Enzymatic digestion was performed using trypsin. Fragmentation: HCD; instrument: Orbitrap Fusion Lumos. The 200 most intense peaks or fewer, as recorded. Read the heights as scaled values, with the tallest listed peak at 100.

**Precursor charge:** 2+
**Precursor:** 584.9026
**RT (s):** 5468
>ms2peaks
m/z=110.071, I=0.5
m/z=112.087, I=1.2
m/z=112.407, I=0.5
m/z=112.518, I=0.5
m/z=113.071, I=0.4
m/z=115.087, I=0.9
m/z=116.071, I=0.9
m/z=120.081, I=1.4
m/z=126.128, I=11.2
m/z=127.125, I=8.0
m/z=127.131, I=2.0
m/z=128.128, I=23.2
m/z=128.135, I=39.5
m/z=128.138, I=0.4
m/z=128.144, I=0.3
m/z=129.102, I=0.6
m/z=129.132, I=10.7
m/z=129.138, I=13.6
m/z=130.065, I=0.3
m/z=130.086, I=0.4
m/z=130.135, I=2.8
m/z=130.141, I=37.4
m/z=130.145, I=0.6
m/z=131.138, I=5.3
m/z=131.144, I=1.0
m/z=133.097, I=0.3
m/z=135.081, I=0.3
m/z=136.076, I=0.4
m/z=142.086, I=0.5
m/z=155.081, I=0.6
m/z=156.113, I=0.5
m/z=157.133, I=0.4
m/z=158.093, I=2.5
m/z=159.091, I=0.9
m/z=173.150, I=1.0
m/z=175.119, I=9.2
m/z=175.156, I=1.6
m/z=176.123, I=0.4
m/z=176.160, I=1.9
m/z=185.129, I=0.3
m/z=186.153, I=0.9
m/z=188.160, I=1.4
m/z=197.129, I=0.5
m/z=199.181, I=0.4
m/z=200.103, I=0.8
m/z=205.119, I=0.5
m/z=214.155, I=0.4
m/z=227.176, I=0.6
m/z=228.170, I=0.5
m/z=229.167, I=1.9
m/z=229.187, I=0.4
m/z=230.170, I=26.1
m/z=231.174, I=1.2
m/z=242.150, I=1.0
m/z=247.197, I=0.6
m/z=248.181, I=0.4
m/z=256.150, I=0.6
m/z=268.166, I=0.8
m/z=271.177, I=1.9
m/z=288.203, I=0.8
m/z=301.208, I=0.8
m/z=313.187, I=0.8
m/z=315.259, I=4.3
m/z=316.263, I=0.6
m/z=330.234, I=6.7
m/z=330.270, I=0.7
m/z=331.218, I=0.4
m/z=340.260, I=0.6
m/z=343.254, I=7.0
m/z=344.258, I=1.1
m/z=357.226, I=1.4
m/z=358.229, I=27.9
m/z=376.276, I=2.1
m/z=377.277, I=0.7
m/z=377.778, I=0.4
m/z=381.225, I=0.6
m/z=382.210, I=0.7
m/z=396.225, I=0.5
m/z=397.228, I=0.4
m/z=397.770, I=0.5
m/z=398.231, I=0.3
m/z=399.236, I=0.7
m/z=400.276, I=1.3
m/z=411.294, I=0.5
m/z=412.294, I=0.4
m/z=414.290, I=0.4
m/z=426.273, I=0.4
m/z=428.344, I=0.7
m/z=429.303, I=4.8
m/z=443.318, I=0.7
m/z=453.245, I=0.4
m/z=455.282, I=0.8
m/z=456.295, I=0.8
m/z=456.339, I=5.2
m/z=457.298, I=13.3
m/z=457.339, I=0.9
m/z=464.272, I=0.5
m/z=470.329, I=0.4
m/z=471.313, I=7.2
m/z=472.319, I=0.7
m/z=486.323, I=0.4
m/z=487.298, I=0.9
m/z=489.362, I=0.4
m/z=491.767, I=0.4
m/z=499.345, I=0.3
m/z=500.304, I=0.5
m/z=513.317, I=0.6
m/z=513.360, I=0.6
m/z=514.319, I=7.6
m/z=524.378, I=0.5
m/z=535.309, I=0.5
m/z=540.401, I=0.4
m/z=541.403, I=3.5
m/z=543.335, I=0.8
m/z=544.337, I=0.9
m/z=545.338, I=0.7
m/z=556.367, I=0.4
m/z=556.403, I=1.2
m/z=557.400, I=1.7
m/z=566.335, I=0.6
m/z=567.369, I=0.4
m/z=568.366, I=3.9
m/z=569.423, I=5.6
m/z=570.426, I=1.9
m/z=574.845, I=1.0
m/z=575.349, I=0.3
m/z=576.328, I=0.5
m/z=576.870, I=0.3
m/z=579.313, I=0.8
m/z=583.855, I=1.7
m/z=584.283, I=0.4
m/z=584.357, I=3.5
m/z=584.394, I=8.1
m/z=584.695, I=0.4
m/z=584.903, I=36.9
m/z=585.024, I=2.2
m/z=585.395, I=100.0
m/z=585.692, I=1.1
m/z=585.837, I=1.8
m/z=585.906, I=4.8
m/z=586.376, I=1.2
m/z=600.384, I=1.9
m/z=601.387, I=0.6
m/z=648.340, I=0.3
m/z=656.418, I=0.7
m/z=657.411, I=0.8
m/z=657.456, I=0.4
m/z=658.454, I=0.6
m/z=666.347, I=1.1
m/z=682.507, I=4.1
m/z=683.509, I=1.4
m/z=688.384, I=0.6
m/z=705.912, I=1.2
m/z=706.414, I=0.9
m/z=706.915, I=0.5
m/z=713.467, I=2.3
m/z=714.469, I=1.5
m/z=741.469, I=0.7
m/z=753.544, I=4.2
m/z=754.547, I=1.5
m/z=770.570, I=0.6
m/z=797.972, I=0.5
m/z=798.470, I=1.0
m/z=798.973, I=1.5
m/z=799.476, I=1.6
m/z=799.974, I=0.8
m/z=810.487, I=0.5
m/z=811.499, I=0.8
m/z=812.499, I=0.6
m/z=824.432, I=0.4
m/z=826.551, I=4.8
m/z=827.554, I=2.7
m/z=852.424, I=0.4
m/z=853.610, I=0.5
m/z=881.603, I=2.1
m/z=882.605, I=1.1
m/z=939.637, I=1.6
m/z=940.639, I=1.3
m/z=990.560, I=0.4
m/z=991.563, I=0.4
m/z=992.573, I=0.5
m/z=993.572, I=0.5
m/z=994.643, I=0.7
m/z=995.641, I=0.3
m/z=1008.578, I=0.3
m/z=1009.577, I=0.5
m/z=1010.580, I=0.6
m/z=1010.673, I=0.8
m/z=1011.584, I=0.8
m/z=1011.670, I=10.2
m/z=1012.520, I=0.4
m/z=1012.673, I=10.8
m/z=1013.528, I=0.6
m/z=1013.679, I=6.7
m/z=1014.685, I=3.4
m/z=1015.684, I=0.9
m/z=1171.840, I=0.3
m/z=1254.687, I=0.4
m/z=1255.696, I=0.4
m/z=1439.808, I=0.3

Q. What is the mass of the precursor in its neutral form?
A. In daltons, 1167.791, from (m/z − 1.00728) × 2.

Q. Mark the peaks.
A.
ion	m/z
tag reporter	128.135
tag reporter	130.141
precursor++	584.903
tag ion	230.170
tag reporter	128.128
tag reporter	129.138
tag reporter	126.128
tag reporter	129.132
y1+	175.119
tag reporter	127.125
b1+	343.254
b3+	569.423
tag reporter	131.138
b2+	456.339
y7+	826.551
a1+	315.259
b5+	753.544
b4+	682.507
tag reporter	130.135
y7+ M+1	827.554
y1-NH3+	158.093
y6+	713.467
b6+	881.603
tag reporter	127.131
y5+	600.384
y2-NH3+	271.177
b3+ M+1	570.426
b5+ M+1	754.547
y6+ M+1	714.469
b4+ M+1	683.509
immonium R-NH3	112.087
tag ion M+1	231.174
b1+ M+1	344.258
b6+ M+1	882.605
tag reporter	131.144
b2+ M+1	457.339
y4+	487.298
y2+	288.203
internal-LAQ	313.187
y3-NH3+	399.236
a2+	428.344
a1+ M+1	316.263
tag reporter	130.145
y5+ M+1	601.387
internal-LIL	340.260
a6+	853.610
internal-LILA	411.294
y1+ M+1	176.123
internal-ILAQ	426.273
tag reporter	128.138

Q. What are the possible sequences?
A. (+229.16)-LLILAQLR (near certain)

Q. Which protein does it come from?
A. Precorrin decarbocylase (Synpcc7942_0706, Q31QD1), residues 37 to 44 (shared; other genes: 1).

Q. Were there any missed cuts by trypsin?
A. Missed sites: 0.

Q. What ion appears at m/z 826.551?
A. The peak at m/z 826.551 is the ion y7+, which here means the last 7 residues (LILAQLR), charge 1+.